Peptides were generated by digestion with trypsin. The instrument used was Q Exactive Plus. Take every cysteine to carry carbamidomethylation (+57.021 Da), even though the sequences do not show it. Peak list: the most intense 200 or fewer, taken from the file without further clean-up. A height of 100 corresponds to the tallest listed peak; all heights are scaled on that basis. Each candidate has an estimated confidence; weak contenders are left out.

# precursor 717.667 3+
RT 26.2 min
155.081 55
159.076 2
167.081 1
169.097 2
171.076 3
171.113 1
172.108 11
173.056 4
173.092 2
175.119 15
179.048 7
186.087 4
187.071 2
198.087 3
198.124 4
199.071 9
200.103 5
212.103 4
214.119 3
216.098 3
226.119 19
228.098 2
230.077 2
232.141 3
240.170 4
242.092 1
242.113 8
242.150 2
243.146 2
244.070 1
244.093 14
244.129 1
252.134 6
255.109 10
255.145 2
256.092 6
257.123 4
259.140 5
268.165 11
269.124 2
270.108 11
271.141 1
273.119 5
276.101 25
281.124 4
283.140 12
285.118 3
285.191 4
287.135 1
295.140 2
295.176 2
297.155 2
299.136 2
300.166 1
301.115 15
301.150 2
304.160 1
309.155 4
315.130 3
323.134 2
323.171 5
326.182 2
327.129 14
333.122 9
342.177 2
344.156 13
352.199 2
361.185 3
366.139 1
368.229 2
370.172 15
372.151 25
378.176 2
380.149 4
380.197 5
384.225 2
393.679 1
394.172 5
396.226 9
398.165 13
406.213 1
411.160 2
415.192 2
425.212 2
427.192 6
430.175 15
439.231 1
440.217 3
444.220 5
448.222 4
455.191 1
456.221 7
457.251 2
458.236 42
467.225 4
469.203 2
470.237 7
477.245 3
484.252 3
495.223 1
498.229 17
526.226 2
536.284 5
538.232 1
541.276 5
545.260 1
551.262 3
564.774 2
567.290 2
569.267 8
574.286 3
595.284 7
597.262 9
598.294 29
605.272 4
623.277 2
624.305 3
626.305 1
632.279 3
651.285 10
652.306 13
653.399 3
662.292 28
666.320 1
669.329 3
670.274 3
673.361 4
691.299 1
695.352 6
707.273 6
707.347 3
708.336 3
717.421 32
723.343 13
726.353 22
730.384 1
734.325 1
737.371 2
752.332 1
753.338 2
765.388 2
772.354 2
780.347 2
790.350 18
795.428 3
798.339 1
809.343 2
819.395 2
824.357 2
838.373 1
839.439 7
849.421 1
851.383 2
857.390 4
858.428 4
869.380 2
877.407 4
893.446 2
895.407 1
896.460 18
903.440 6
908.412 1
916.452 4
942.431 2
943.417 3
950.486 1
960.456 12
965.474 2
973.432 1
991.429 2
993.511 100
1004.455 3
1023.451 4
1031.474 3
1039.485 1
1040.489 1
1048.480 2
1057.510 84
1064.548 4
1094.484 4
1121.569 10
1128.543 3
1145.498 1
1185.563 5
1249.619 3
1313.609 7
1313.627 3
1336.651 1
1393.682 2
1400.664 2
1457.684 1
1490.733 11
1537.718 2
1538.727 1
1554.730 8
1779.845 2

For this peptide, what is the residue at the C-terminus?
Arginine (R).

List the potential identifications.
* GDAGAPGAPGSQGAPGLQGM(+15.99)PGER (almost certain, 99%)

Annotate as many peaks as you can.
b_2 173.056
y_1 175.119
int(AGA) 200.103
a_3 216.098
int(GAP) 226.119
int(PGS) 242.113
b_3 244.093
int(QGA) 257.123
int(PGL) 268.165
a_4 273.119
int(GAPG) 283.140
y_2-NH3 287.135
int(AGAP) 297.155
b_4 301.115
y_2 304.160
int(DAGA) 315.130
y_6-NH3(2+) 323.134
int(PGAP) 323.171
int(QGM(+15.99)) 333.122
y_3-NH3 344.156
y_3 361.185
int(PGSQ) 370.172
b_5 372.151
int(PGLQ) 396.226
int(PGSQG) 427.192
int(QGM(+15.99)P) 430.175
y_4 458.236
int(PGAPGS) 467.225
b_6 469.203
a_7 498.229
b_7 526.226
y_5-CH4SO 541.276
y_11(2+) 564.774
a_8 569.267
b_8 597.262
y_6-CH4SO 598.294
y_5 605.272
y_6 662.292
y_7-CH4SO 726.353
y_7 790.350
b_11 838.373
y_8-CH4SO 839.439
y_9-CH4SO 896.460
y_8 903.440
y_9 960.456
y_10-CH4SO 993.511
b_13 1023.451
y_10-NH3 1040.489
y_10 1057.510
y_11-CH4SO 1064.548
b_14 1094.484
y_12-CH4SO 1121.569
y_11 1128.543
y_12 1185.563
y_13 1313.627
y_14-CH4SO 1336.651
y_15-CH4SO 1393.682
y_14 1400.664
y_15 1457.684
y_16-CH4SO 1490.733
y_16-NH3 1537.718
y_16-NH3 iso1 1538.727
y_16 1554.730
y_19 1779.845

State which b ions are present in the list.
b2, b3, b4, b5, b6, b7, b8, b11, b13 and b14.

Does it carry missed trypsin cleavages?
None.

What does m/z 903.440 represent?
Ion: y_8. m/z: 903.440. Corresponds to the last 8 residues (LQGMPGER), charge 1+.